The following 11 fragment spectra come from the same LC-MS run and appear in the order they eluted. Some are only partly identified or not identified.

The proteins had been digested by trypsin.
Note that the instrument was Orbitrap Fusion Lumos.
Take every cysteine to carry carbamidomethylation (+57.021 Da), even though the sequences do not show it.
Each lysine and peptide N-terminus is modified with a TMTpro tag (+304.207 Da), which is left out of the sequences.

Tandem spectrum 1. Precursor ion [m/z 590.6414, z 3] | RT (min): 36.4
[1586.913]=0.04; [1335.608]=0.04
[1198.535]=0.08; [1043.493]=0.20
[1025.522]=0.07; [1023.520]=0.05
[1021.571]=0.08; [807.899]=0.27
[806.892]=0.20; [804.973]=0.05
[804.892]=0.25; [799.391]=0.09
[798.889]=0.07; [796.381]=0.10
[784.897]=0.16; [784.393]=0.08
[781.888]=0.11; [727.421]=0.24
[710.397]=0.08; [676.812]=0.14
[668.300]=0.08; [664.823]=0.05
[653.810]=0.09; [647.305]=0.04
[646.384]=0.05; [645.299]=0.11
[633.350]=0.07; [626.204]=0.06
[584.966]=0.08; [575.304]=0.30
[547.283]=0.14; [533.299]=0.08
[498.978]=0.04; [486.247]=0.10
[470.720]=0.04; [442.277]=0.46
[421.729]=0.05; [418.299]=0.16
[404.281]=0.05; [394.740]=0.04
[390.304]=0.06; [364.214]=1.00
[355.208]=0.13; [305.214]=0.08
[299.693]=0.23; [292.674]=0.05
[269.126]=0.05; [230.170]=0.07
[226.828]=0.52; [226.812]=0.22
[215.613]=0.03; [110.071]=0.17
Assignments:
y4	442.277
y5²⁺	299.693
y6	727.421
y6²⁺	364.214
y7²⁺	421.729
y8²⁺	486.247
y11²⁺	676.812
b1	418.299
b6	1043.493
b8²⁺	664.823
y6-NH3	710.397
y6-H2O²⁺	355.208
y10-NH3	1198.535
y11-NH3²⁺	668.300
a1	390.304
precursor-NH3³⁺	584.966
Imm-H	110.071
cleaved tag	305.214
Suggested sequence: IHS(+27.99)EEDERPIGR (good)

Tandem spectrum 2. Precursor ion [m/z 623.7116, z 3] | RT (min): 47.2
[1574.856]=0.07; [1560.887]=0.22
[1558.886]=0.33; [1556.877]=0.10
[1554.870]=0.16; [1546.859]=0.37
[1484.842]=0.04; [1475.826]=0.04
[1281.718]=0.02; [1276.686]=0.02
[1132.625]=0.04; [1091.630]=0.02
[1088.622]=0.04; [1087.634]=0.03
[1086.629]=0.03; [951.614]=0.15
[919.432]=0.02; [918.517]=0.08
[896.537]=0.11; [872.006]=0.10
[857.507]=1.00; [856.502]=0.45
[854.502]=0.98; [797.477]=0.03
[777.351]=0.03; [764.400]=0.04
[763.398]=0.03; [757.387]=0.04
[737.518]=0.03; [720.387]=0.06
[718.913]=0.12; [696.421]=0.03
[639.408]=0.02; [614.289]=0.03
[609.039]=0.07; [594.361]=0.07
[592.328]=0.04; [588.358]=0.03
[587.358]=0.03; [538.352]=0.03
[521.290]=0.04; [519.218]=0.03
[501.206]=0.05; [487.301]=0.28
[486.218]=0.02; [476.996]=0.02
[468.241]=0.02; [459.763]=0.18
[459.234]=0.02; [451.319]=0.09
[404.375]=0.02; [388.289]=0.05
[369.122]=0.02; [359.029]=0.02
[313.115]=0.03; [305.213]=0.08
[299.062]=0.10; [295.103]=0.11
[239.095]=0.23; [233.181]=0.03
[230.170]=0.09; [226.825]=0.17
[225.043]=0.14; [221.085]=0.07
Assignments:
y1	451.319
y2	538.352
y4	696.421
y6	896.537
y8	1132.625
b1	737.518
b3²⁺	487.301
b5²⁺	587.358
cleaved tag	305.213
Suggested sequence: KVDVTGTSK with a sodium ion in place of a proton (+21.982 Da) (unlocalised) (tentative)

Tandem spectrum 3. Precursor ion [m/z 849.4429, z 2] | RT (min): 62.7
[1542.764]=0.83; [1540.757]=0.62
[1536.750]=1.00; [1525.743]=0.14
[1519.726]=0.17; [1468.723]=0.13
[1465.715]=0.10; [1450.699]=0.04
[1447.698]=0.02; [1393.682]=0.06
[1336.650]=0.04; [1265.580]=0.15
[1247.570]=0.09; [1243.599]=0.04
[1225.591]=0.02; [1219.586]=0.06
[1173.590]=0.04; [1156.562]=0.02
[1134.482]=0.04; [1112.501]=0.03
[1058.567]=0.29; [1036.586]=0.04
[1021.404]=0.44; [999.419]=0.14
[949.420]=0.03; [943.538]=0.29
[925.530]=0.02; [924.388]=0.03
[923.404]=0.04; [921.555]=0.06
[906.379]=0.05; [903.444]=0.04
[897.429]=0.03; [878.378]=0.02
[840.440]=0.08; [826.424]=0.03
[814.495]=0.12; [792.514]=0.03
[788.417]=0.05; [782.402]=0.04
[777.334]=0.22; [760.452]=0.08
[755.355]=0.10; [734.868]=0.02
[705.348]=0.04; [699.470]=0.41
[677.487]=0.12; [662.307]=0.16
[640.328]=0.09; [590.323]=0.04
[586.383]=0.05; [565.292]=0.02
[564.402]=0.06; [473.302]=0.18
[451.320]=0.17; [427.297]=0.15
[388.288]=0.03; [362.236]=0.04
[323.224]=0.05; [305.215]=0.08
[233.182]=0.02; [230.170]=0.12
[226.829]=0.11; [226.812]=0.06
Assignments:
y1	451.320
y2	564.402
y3	677.487
y4	792.514
y5	943.538
y6	1058.567
y7	1173.590
y8	1336.650
b1	362.236
b3	640.328
b4	755.355
b5	906.379
b6	1021.404
b7	1134.482
b8	1247.570
y5-H2O	925.530
y7-NH3	1156.562
a5	878.378
precursor-H2O²⁺	840.440
cleaved tag	305.215
Suggested sequence: GYDDEDILK plus a sodium ion in place of a proton (+21.982 Da), site not determined (good)

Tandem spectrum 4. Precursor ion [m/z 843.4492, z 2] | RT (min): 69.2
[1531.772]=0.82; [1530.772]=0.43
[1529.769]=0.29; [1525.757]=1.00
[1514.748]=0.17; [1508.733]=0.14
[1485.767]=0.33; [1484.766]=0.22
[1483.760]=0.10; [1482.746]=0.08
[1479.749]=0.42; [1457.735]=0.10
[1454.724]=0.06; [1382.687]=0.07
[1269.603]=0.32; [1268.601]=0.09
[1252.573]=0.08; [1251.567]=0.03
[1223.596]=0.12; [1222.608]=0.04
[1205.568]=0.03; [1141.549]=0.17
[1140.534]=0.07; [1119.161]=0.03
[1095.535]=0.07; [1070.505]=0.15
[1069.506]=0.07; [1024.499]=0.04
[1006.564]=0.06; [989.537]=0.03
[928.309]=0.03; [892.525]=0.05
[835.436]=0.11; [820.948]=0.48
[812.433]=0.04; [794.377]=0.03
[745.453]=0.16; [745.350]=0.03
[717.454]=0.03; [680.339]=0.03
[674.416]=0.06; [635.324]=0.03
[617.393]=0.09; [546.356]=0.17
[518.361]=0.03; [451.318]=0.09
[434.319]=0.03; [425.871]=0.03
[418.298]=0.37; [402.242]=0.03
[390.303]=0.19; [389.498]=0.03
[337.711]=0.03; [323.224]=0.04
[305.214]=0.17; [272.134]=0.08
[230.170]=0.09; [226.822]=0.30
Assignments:
y3	402.242
y5	680.339
y6	794.377
y9	1069.506
y10	1140.534
y11	1268.601
b1	418.298
b2	546.356
b3	617.393
b4	674.416
b5	745.453
b6	892.525
b7	1006.564
y2-NH3	272.134
y11-NH3	1251.567
b7-NH3	989.537
a1	390.303
a2	518.361
a5	717.454
cleaved tag	305.214
Suggested sequence: LQAGAFNYS(+27.99)LNR (good)

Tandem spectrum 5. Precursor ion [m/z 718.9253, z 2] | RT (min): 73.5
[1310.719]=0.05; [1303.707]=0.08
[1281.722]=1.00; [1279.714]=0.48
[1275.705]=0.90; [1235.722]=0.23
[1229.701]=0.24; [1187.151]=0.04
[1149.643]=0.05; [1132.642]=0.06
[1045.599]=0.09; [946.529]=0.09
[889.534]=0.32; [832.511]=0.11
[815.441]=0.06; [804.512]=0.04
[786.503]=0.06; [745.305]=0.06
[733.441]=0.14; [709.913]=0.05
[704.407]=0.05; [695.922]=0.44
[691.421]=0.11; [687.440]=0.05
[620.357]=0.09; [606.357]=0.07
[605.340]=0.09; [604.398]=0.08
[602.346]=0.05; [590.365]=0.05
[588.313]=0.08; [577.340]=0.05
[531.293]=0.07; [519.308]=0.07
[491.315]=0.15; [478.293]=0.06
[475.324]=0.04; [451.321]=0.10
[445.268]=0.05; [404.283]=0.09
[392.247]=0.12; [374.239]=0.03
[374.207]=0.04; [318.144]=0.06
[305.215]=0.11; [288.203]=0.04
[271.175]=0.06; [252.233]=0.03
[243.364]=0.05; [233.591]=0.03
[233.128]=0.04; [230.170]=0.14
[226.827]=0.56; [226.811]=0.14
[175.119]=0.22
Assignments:
y1	175.119
y2	288.203
y5	605.340
y6	704.407
y8	946.529
y9	1045.599
b1	392.247
b2	491.315
b3	604.398
b4	733.441
b5	832.511
b6	889.534
b8	1149.643
y2-NH3	271.175
y4-NH3	531.293
y5-NH3	588.313
y7-H2O	815.441
a5	804.512
precursor-H2O²⁺	709.913
internal GPY	318.144
internal PYL	374.207
cleaved tag	305.215
Suggested sequence: SVIT(+27.99)VGPYLR (good)

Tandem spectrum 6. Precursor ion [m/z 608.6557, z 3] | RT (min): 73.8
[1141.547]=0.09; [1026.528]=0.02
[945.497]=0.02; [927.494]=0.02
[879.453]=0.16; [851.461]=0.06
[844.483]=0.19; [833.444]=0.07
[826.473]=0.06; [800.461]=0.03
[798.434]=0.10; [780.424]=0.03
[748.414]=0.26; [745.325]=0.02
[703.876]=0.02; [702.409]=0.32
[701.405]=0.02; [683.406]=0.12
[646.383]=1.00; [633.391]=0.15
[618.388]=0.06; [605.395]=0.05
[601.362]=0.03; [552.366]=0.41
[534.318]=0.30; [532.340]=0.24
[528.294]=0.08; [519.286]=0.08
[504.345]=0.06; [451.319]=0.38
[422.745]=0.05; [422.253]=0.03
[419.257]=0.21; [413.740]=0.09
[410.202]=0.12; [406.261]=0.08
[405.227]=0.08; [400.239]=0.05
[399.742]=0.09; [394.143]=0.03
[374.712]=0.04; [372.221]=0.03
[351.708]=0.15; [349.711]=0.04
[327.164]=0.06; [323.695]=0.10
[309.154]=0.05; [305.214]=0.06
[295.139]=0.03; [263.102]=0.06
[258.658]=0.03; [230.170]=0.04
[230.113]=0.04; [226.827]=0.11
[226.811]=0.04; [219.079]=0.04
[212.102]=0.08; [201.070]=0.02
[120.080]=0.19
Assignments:
y1	451.319
y2	552.366
y3	683.406
y4	798.434
y5	945.497
b1	406.261
b2	534.318
b3	633.391
b4	748.414
b5	879.453
b6	1026.528
b7	1141.547
y4-H2O	780.424
y5-H2O	927.494
a3	605.395
a5	851.461
internal S(+27.99)MF	394.143
Imm-F	120.080
cleaved tag	305.214
Suggested sequence: TQVS(+27.99)MFDMTK (good)

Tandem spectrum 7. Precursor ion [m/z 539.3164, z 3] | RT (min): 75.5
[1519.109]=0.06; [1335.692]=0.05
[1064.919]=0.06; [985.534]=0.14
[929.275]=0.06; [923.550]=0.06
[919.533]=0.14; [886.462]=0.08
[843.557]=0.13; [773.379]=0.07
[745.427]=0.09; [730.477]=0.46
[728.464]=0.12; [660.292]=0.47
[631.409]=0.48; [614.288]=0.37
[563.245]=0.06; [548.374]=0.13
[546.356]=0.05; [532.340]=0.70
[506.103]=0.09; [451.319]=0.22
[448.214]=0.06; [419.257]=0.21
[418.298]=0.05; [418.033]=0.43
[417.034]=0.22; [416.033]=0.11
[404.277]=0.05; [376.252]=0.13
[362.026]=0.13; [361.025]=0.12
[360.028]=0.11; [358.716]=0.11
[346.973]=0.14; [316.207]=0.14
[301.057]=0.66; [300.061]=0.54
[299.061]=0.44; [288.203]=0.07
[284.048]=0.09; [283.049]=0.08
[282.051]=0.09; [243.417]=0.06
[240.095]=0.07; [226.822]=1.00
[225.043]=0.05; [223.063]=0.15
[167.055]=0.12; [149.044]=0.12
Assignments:
y4	448.214
y5	563.245
y6	660.292
y7	773.379
y8	886.462
y9	985.534
b1	419.257
b2	532.340
b3	631.409
b4	730.477
b5	843.557
Suggested sequence: NIVVILPS(+27.99)SGER (good) or NIVVILPSS(+27.99)GER (speculative)
The fragments leave the site open.

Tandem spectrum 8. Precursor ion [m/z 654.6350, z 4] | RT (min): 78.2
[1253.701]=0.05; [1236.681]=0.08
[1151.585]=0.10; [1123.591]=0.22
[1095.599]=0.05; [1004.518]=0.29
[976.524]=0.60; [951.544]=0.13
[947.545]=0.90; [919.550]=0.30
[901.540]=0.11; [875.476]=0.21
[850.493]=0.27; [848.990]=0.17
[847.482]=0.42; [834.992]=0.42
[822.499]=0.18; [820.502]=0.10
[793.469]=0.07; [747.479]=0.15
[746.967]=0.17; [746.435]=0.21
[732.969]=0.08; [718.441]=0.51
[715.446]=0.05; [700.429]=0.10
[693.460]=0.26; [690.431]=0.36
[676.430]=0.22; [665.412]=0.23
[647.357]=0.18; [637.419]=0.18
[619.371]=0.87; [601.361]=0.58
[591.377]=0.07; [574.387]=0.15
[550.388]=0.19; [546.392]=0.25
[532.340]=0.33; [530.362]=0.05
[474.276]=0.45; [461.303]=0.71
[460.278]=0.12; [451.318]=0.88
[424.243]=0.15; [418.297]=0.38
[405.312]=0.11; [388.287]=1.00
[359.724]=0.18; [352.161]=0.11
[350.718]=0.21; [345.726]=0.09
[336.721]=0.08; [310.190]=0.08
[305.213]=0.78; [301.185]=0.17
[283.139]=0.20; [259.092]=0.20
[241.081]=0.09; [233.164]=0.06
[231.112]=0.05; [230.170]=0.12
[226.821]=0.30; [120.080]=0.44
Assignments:
y1	451.318
y2	550.388
y3	665.412
y4	793.469
y5	850.493
y6	947.545
y6²⁺	474.276
y7²⁺	690.431
y8²⁺	746.967
y9²⁺	820.502
b1	418.297
b2	532.340
b3	619.371
b4	718.441
b5	847.482
b6	976.524
b7	1123.591
b8	1236.681
b9²⁺	834.992
b3-H2O	601.361
b4-H2O	700.429
a3	591.377
a7	1095.599
internal EE-H2O	241.081
internal EE	259.092
internal PGQ	283.139
internal KP	530.362
internal IK	546.392
internal FIK	693.460
internal EFIK	822.499
Imm-F	120.080
cleaved tag	305.213
Suggested sequence: INSVEEFIKPGQS(+27.99)VK (good)

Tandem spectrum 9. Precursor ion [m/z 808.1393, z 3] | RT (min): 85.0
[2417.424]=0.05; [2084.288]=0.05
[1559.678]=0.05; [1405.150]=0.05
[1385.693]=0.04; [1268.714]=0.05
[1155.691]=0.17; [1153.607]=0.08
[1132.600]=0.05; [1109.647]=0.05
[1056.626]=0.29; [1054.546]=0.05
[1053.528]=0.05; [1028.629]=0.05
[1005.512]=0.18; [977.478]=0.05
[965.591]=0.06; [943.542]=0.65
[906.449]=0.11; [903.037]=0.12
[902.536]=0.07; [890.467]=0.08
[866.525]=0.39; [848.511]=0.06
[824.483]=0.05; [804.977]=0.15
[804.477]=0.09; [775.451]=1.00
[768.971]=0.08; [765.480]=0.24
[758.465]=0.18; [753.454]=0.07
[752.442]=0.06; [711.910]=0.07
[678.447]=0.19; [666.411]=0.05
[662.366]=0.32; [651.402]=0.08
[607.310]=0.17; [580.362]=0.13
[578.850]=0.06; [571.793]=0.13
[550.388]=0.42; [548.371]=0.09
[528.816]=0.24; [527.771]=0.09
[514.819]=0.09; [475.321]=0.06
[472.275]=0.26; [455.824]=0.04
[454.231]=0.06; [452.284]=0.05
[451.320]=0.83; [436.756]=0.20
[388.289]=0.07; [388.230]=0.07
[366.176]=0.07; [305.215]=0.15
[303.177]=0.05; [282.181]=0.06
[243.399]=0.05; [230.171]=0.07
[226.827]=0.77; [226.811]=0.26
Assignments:
y1	451.320
y2	550.388
y3	678.447
y4	765.480
y5	866.525
y6	965.591
y8	1109.647
y14²⁺	824.483
b3	662.366
b4	775.451
b6	943.542
b7	1056.626
b8	1155.691
y5-H2O	848.511
a7	1028.629
internal LPA	282.181
cleaved tag	305.215
Suggested sequence: S(+27.99)LELPAIVGTGSVTSQVK (good)

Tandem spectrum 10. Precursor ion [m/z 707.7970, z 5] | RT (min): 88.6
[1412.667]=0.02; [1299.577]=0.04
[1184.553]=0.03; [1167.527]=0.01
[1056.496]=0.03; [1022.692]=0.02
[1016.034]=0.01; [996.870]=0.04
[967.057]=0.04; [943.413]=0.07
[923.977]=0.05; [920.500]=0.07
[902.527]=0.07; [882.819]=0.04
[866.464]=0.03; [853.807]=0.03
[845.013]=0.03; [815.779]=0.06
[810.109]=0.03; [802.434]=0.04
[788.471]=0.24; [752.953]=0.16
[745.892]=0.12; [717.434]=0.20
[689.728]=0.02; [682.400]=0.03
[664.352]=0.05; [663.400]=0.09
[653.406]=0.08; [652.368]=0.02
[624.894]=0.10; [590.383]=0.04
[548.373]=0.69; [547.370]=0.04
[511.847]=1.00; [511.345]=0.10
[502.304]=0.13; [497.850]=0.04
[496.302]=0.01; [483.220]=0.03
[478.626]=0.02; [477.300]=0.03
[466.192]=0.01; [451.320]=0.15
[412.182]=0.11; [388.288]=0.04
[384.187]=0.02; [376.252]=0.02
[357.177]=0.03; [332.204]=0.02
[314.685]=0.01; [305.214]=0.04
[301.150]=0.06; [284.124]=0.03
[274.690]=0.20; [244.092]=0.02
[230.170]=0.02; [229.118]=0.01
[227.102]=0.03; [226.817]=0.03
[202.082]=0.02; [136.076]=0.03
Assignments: none
Suggested sequence: none found

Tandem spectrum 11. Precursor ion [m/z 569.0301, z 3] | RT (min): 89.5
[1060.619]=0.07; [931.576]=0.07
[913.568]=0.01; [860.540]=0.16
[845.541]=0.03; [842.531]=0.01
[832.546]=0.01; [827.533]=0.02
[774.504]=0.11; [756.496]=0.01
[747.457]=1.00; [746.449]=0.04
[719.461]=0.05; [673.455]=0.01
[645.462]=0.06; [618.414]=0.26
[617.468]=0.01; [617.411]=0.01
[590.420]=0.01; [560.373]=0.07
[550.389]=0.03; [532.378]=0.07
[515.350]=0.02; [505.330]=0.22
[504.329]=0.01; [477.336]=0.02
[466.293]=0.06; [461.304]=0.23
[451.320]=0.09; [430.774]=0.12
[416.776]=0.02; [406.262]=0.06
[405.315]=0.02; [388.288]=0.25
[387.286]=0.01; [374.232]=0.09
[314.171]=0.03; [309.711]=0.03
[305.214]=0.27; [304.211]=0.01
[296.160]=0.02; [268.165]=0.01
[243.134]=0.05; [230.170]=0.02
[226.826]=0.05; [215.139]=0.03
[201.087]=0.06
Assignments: none
Suggested sequence: none found